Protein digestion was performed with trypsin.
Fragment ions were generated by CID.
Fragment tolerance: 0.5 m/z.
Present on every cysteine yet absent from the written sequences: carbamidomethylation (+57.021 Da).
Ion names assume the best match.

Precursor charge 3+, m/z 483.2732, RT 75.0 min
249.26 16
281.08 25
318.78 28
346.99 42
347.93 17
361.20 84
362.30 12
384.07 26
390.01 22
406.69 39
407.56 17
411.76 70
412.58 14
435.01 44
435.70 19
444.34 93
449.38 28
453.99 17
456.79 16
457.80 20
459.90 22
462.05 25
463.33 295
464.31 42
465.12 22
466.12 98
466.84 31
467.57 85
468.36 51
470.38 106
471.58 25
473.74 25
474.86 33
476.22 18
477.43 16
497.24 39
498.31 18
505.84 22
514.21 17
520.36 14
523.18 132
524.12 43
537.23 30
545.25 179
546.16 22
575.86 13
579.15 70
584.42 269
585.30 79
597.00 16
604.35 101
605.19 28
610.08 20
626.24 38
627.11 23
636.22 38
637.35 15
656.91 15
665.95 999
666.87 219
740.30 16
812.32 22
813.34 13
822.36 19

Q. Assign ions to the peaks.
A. 281.08 = y2, 523.18 = y4, 636.22 = y5, 318.78 = y5^2, 411.76 = y6^2, 384.07 = b3, 497.24 = b4, 626.24 = b5, 812.32 = b6, 406.69 = b6^2, 463.33 = b7^2, 584.42 = b9^2, 665.95 = b10^2, 444.34 = b10^3, 467.57 = y7-18^2 or y7-17^2, 524.12 = y4 iso1, 637.35 = y5 iso1, 813.34 = b6 iso1

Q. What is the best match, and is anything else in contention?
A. RNLIEWLNKYV (confidence 99%)

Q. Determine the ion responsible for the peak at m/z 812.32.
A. The ion b6 gives the peak at m/z 812.32; it corresponds to the first 6 residues (RNLIEW), charge 1+.